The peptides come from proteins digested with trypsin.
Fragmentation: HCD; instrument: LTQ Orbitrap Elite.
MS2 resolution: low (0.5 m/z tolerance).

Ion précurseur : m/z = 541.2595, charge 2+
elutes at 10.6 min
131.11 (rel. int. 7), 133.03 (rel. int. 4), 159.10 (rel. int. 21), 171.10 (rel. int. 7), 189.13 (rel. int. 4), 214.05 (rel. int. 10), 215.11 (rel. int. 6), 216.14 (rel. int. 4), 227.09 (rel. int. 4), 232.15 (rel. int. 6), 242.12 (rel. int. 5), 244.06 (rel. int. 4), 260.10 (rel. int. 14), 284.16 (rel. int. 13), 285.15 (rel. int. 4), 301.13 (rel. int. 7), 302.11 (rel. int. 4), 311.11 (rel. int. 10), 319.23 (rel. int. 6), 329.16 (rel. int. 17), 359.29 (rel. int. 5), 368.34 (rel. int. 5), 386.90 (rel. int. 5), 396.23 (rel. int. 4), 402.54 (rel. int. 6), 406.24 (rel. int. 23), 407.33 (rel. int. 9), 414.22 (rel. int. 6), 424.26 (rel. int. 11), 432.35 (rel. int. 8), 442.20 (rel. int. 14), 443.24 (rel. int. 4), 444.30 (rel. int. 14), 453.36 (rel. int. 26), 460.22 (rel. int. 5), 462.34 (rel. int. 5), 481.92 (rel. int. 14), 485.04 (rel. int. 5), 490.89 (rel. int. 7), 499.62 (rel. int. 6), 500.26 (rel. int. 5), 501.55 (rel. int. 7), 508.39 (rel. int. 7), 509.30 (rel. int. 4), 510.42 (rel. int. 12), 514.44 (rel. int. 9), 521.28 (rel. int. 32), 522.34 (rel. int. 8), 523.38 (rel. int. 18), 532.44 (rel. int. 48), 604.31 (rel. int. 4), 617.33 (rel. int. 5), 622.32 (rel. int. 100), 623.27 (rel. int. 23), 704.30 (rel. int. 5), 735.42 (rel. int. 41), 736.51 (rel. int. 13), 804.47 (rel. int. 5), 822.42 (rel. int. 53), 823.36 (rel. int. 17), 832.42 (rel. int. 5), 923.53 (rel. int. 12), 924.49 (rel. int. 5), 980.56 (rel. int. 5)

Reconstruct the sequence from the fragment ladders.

With m/z 541.2595 and charge 2+, the precursor has a neutral mass of 1080.504 Da.

y series, read from the C-terminus, starting from water plus a proton (19.018):
y? 406.24: +387.22 = a gap, left open
y? 521.28: +115.04 = D
y? 622.32: +101.04 = T
y? 735.42: +113.10 = L/I
y? 822.42: +87.00 = S
y? 923.53: +101.11 = T
y? 980.56: +57.03 = G
Remainder from the last y ion to MH+: 100.95 = T

Take a proton (1.007) as the start and read the b series from the N-terminus:
b2 159.10: +158.09 = possibly A + S, or G + T
b3 260.10: +101.00 = T
b5 460.22: +200.12 = possibly A + E, or C + P, or L/I + S, or T + V

These singly charged ions give only part of the sequence: TGTSLTD[gap 387.22]. Leu and Ile weigh the same, so both are written L.

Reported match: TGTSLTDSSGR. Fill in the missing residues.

387.22 Da is SSGR, whose residues add up to 387.187.
Calculated mass 1080.505 Da; observed 1080.504 Da.

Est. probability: 99%
What each peak is: y4 406.24 | y5 521.28 | y6 622.32 | y7 735.42 | y7 2+ 368.34 | y8 822.42 | y9 923.53 | y9 2+ 462.34 | y10 980.56 | y10 2+ 490.89 | b2 159.10 | b3 260.10 | b5 460.22 | y3-H2O 301.13 | y6-H2O 604.31 | y8-H2O 804.47 | y9-H2O 2+ 453.36 | y10-H2O 2+ 481.92 | b3-H2O 242.12 | b4-H2O 329.16 | b5-H2O 442.20 | b9-H2O 832.42 | a2 131.11 | prec-H2O 2+ 532.44 | b5-H2O iso1 443.24 | y5 iso1 522.34 | y6 iso1 623.27 | y7 iso1 736.51 | y8 iso1 823.36 | y9 iso1 924.49